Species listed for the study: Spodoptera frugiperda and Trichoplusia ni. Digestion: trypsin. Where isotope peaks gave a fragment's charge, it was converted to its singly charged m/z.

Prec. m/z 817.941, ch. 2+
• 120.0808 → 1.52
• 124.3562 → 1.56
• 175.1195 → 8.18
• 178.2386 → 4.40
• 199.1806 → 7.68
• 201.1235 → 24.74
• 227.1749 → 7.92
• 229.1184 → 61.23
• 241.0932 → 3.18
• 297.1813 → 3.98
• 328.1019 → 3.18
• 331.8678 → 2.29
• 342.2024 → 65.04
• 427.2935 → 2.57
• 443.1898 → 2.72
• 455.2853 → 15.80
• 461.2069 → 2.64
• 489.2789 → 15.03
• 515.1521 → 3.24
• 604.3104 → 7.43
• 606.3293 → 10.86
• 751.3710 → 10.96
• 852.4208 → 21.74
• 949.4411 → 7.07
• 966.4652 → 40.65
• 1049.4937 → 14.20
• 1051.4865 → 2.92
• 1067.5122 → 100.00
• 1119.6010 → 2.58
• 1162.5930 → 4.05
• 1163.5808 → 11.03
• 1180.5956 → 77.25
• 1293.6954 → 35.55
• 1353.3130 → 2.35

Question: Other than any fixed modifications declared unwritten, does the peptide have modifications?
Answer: The answer is no.

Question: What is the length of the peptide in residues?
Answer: The peptide is 14 residues long.

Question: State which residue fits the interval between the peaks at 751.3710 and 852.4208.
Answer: It works out to 101.0498, which fits threonine (T) (residue mass 101.0477).

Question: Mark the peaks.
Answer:
m/z 120.08: imm. F
m/z 175.12: y1
m/z 199.18: internal LL-CO
m/z 201.12: a2
m/z 227.17: internal LL
m/z 229.12: b2
m/z 342.20: b3
m/z 427.29: a4
m/z 455.29: b4
m/z 489.28: y4
m/z 604.31: y5
m/z 751.37: y6
m/z 852.42: y7
m/z 949.44: y8-NH3
m/z 966.47: y8
m/z 1049.49: y9-H2O
m/z 1067.51: y9
m/z 1162.59: y10-H2O
m/z 1180.60: y10

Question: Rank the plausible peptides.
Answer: DLLLLTNTFDNTVR (99%)

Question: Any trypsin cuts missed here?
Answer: Missed sites: 0.

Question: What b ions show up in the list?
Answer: b2, b3 and b4.

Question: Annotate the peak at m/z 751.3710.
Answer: Peak at m/z 751.3710, assigned y6: the last 6 residues (FDNTVR), charge 1+.